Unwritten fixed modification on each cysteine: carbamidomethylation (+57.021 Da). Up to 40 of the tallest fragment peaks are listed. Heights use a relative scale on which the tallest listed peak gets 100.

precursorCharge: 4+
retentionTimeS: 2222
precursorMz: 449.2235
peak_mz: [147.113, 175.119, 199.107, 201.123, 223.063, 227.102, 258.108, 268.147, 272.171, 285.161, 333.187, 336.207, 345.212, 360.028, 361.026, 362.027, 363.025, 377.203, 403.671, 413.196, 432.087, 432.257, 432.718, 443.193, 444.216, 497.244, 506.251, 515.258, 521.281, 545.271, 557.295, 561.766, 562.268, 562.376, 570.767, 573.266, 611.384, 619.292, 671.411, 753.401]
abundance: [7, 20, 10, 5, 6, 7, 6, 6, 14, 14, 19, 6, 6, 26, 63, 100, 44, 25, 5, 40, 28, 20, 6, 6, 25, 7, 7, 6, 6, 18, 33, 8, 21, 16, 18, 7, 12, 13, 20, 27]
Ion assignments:
ion	m/z
y1+ +R	175.119
y3+ +TG	333.187
y4+ +V	432.257
y5++ +H	285.161
y7+ +PS	753.401
y7++	377.203
y9++ +EE	506.251
y10++ +E	570.767
y11++ +P	619.292
y11+++	413.196
b4+	444.216
b5+ +L	557.295
y8-H2O++	432.718
y9-H2O++	497.244
y10-H2O++	561.766
Top candidate: KEEGLPEEEPSHVTGR
Confidence in the match: 99%
Also possible: none
Precursor error: +3.2 ppm

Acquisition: Organism(s): Homo sapiens. Sample details: strain: NB4; material: cells; medium: RPMI-1640; method: label-free nanoLC-MS/MS, Q Exactive, Top10 HCD. The protein sample was treated with trypsin for digestion. Spectra were acquired by HCD fragmentation.